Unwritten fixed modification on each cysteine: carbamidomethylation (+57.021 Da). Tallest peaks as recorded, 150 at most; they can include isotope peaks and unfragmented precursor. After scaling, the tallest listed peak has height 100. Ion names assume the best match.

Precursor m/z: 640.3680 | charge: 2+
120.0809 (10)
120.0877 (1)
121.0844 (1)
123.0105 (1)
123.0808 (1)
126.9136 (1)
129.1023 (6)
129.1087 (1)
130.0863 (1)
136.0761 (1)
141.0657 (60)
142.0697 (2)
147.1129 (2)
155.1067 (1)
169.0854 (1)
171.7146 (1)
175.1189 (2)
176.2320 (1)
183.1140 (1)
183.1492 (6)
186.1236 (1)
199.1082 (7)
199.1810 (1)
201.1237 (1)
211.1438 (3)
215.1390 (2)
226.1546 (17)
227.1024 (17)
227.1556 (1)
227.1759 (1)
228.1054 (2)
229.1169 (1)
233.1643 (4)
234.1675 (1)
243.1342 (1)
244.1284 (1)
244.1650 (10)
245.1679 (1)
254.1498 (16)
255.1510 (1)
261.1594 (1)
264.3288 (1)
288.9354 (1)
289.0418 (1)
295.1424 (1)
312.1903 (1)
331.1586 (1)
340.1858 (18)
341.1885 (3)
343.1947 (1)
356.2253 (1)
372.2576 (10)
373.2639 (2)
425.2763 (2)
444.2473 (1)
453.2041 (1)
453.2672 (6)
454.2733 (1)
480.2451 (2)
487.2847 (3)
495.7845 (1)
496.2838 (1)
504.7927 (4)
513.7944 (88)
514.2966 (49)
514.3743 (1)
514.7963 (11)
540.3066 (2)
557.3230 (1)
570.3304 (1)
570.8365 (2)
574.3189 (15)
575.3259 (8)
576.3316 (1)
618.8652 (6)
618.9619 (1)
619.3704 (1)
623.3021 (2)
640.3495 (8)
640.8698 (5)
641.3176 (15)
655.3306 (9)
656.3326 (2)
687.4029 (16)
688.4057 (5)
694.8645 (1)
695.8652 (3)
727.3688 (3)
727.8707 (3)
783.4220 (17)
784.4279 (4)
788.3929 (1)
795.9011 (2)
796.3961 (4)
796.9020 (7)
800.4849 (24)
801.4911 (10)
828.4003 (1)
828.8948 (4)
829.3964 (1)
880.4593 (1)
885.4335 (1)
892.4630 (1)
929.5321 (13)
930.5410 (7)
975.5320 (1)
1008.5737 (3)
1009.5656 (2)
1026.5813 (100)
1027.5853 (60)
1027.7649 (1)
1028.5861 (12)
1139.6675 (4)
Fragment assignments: 1026.5813 [y9], 513.7944 [y9++], 141.0657 [b1], 1027.5853 [y9 13C], 514.2966 [y9++ 13C], 800.4849 [y7], 340.1858 [int. LPE], 226.1546 [a2], 227.1024 [int. PE], 687.4029 [y6], 254.1498 [b2], 574.3189 [y5], 929.5321 [y8], 1028.5861 [y9 13C2], 514.7963 [y9++ 13C2], 244.1650 [y2], 801.4911 [y7 13C], 372.2576 [y3], 655.3306 [int. PELLSD], 575.3259 [y5 13C], 199.1082 [int. PE-CO], 930.5410 [y8 13C], 129.1023 [y1-H2O], 453.2672 [int. LPEL], 183.1492 [int. LP-CO], 688.4057 [y6 13C], 1139.6675 [y10], 504.7927 [y9-H2O++], 487.2847 [y4], 341.1885 [int. LPE 13C], 211.1438 [int. LP], 1008.5737 [y9-H2O], 480.2451 [b4], 656.3326 [int. PELLSD 13C], 142.0697 [b1 13C], 373.2639 [y3 13C], 147.1129 [y1], 228.1054 [int. PE 13C], 215.1390 [int. EL-CO], 444.2473 [int. LSDK], 244.1284 [int. DK], 454.2733 [int. LPEL 13C], 576.3316 [y5 13C2], 227.1556 [a2 13C], 255.1510 [b2 13C], 243.1342 [int. EL], 331.1586 [int. SDK], 201.1237 [int. LS], 227.1759 [int. LL], 199.1810 [int. LL-CO], 245.1679 [y2 13C], 130.0863 [y1-NH3], 183.1140 [int. LS-H2O]
Matches:
- [Carbamyl]-PLPELLSDKPK 99%
Calculated mass: 1278.7184 Da; Precursor error: +2.4 ppm; Organism: Homo sapiens; Order not fixed by the main ion series: none

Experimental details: The specimen is from Homo sapiens. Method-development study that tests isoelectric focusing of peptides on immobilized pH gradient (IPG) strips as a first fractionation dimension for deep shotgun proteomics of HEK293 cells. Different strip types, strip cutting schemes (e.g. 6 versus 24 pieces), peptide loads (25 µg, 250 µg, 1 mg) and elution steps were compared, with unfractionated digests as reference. Experimental condition: run type: fraction series; strain: HEK293; material: cells; fraction: 07. Digestion was done with trypsin. Fragment ions were generated by HCD.